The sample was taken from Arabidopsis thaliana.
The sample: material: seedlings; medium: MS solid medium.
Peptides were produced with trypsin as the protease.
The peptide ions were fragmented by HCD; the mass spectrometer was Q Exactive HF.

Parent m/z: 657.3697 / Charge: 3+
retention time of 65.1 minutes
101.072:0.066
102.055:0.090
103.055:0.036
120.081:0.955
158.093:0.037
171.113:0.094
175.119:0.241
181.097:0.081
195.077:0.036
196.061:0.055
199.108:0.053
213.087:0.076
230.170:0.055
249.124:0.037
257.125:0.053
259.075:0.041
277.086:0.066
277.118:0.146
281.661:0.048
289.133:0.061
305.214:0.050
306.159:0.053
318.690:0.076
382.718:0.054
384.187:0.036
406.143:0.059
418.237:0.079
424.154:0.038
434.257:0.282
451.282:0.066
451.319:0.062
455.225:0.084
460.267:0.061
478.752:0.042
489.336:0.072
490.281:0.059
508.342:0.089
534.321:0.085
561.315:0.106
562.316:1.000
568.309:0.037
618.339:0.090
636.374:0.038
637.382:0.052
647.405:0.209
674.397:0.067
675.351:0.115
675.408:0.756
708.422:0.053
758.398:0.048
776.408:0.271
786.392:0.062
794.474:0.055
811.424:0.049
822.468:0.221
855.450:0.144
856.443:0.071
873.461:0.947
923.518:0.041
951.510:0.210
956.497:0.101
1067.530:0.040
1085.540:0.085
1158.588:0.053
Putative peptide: (tmtpro)-AIM(ox)QAAQEVAEGK(tmtpro)
Est. probability: 90%
Precursor mass error: +3.7 ppm
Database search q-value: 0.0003
Observed mass: 1969.087 Da
Order not fixed by the main ion series: A1-I2, Q4-V9
Fragment ions: y1+ +K(tmtpro) at 451.319; y2+ +G at 508.342; y3+ +E at 637.382; y4+ +A at 708.422; b2+ +(tmtpro)-AI at 489.336; b3+ +M(ox) at 636.374; imm(Q) at 101.072; imm(E) at 102.055; intact tag at 305.214
Further peaks fit a co-eluting peptide: (tmtpro)-EQIFEM(ox)PTGGAAIMR [z=3] - y1+ at 175.119; y2+ at 306.159; y4+ at 490.281; y5+ at 561.315; b2+ at 562.316; y6+ at 618.339; y8+ at 776.408; b4+ at 822.468; y9+ at 873.461; b5+ at 951.510